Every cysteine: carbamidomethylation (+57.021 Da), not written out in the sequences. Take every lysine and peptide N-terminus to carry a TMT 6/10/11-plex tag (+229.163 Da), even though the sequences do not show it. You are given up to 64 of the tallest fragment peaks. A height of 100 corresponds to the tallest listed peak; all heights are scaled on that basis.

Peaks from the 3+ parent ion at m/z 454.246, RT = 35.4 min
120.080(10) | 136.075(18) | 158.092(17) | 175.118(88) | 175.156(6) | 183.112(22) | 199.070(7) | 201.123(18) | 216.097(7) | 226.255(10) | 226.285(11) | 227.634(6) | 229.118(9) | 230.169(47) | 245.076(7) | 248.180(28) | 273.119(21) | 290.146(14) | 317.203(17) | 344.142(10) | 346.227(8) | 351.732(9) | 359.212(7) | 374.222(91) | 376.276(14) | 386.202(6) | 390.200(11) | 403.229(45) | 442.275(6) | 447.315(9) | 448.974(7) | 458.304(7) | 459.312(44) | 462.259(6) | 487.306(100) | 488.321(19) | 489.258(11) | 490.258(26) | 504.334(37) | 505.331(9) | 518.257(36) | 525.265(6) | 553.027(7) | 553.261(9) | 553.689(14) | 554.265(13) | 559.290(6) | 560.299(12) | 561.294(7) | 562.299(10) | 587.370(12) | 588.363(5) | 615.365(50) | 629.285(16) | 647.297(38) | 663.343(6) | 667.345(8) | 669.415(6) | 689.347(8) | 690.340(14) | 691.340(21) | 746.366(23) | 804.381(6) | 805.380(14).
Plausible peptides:
  SGLQVEDLDR 0.99
Modifications: only the fixed ones
Molecular formula: C54[13C]4H98N15[15N]O21
Calculated monoisotopic mass: 1359.7197 Da
Explained intensity: 60%
Backbone bonds with an ion: 9 of 9
Labelled peaks:
120.080(10) [?] | 136.075(18) [?] | 158.092(17) [y1-NH3] | 175.118(88) [y1] | 175.156(6) [?] | 183.112(22) [?] | 199.070(7) [?] | 201.123(18) [int VE-CO] | 216.097(7) [?] | 226.255(10) [?] | 226.285(11) [?] | 227.634(6) [?] | 229.118(9) [int VE] | 230.169(47) [intact tag] | 245.076(7) [int ED] | 248.180(28) [?] | 273.119(21) [y2-NH3] | 290.146(14) [y2] | 317.203(17) [b1] | 344.142(10) [int VED] | 346.227(8) [a2] | 351.732(9) [?] | 359.212(7) [?] | 374.222(91) [b2] | 376.276(14) [?] | 386.202(6) [y3-NH3] | 390.200(11) [?] | 403.229(45) [y3] | 442.275(6) [?] | 447.315(9) [?] | 448.974(7) [?] | 458.304(7) [?] | 459.312(44) [a3] | 462.259(6) [?] | 487.306(100) [b3] | 488.321(19) [?] | 489.258(11) [?] | 490.258(26) [?] | 504.334(37) [?] | 505.331(9) [?] | 518.257(36) [y4] | 525.265(6) [?] | 553.027(7) [?] | 553.261(9) [?] | 553.689(14) [?] | 554.265(13) [?] | 559.290(6) [?] | 560.299(12) [?] | 561.294(7) [?] | 562.299(10) [?] | 587.370(12) [a4] | 588.363(5) [?] | 615.365(50) [b4] | 629.285(16) [y5-H2O] | 647.297(38) [y5] | 663.343(6) [?] | 667.345(8) [?] | 669.415(6) [?] | 689.347(8) [?] | 690.340(14) [?] | 691.340(21) [?] | 746.366(23) [y6] | 804.381(6) [?] | 805.380(14) [?].

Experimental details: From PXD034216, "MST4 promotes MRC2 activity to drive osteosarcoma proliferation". The sample was sourced from Homo sapiens. The sample: strain: SaOS-2; material: osteosarcoma cells; tmt mix: MST4 overexpression and empty vector control, three replicates each. Digest: trypsin. The instrument was Orbitrap Fusion, and the fragmentation method was HCD.